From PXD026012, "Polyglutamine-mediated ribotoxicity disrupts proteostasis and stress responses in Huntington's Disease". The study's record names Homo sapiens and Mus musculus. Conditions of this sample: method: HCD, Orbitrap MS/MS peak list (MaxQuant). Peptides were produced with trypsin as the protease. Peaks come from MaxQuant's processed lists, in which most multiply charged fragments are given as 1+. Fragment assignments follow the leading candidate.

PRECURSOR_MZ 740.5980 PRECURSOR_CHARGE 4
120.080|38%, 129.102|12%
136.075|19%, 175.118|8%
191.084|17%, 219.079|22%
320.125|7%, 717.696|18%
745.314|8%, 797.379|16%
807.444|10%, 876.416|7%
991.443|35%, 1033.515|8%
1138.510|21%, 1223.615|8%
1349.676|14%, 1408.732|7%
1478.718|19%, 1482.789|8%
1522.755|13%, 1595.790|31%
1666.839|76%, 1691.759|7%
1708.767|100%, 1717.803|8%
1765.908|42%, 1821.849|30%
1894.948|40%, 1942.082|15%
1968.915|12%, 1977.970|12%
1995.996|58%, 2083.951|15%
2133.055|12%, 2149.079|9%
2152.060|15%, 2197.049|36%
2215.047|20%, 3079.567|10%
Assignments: 120.080 (Imm-F) | 136.075 (Imm-Y) | 175.118 (y(1)) | 745.314 (b(6)-H2O) | 797.379 (y(13)++) | 807.444 (y(6)) | 876.416 (b(7)) | 991.443 (b(8)) | 1138.510 (b(9)) | 1349.676 (y(11)) | 1478.718 (y(12)) | 1691.759 (y(14)-NH3) | 1708.767 (y(14)) | 1821.849 (y(15)) | 1968.915 (y(16)) | 2083.951 (y(17)) | 2197.049 (y(18))
Interpretation: EAQRDYLDFLDDEEDQGIYQNKVR (0.90)
Mods: none | Elemental formula: C127H191N35O47 | Mass error: -0.1 ppm | Matched intensity: 46% | Protein match: DNA replication licensing factor MCM3 (Mcm3, P25206) | Protein positions: 14-37 | Taxon: Mus musculus | Measured neutral mass: 2958.363 Da